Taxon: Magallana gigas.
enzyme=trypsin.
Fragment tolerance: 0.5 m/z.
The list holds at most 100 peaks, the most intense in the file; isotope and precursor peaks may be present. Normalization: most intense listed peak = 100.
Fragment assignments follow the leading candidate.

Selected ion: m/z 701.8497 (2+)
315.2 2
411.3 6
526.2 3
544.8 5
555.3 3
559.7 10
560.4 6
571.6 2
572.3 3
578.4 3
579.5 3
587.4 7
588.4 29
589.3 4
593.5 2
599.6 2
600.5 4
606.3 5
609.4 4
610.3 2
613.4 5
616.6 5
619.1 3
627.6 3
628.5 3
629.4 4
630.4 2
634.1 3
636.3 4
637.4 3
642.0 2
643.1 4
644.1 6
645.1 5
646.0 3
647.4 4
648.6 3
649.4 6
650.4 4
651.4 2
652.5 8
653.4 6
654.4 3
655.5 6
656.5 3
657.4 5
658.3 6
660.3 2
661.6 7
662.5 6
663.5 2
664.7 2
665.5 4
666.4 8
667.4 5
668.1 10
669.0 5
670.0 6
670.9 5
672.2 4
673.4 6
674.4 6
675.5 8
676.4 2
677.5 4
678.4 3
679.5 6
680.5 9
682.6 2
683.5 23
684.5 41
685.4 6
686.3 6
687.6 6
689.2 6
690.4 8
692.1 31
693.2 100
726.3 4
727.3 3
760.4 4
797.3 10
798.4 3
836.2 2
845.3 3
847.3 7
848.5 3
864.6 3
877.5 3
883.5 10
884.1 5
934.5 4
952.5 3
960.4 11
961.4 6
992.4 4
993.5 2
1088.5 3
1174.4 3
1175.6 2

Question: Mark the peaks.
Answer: y6 at 673.4, y7 at 760.4, y9 at 934.5, y12 2+ at 588.4, y11 2+ or y5 at 559.7, p-H2O 2+ at 693.2

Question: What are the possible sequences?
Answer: LNGPSSSSNQNAVK (0.99)

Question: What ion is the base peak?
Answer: Peak m/z 693.2 -> p-H2O 2+: the whole peptide after loss of water.